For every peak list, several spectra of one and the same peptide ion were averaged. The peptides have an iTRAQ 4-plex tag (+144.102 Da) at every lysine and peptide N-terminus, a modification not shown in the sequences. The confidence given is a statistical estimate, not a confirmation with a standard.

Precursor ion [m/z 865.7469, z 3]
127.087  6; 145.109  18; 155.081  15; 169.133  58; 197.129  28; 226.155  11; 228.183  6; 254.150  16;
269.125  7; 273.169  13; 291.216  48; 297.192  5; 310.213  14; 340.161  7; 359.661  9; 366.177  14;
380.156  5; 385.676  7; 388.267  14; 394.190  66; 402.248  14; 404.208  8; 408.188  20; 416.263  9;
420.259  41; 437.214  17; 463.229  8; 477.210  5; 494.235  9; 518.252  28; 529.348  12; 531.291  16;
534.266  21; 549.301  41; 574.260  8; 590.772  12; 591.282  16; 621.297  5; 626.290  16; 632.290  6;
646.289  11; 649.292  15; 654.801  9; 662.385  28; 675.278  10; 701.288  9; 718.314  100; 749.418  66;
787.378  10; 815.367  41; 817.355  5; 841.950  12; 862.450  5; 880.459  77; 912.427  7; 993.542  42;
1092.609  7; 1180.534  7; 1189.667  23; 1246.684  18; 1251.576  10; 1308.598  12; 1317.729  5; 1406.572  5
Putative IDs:
1) QMNMS(ph)PPPGNAGPVIMSLEEK: 99%
Modified residues: phosphorylation on S5; Theoretical neutral mass: 2594.2188 Da; Matched intensity: 77%; From protein: Polyadenylate-binding protein 2 (Pabpn1, Q8CCS6); Location: 142-162; Taxon: Mus musculus; Stretches of unproven order: S5-P6, P7-N10
Annotated peaks: 127.087: internal PG-CO; 145.109: whole tag; 155.081: internal PG; 169.133: internal PV-CO; 197.129: internal PV; 254.150: internal GPV; 269.125: internal PGN; 273.169: b1; 291.216: y1; 310.213: internal PVI; 340.161: internal PGNA; 366.177: internal PPGN; 402.248: y2-H2O; 404.208: b2; 420.259: y2; 437.214: internal PPGNA; 463.229: internal PPPGN; 494.235: internal PPGNAG; 518.252: b3; 531.291: y3-H2O; 534.266: internal PPPGNA; 549.301: y3; 621.297: a4; 649.292: b4; 662.385: y4; 718.314: b5-H3PO4; 749.418: y5; 815.367: b6-H3PO4; 841.950: y15++; 862.450: y6-H2O; 880.459: y6; 912.427: b7-H3PO4; 993.542: y7; 1092.609: y8; 1180.534: b10-H3PO4; 1189.667: y9; 1246.684: y10; 1251.576: b11-H3PO4; 1308.598: b12-H3PO4; 1317.729: y11; 1406.572: b12

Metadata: The sample was obtained from Mus musculus. Ions fragmented via HCD.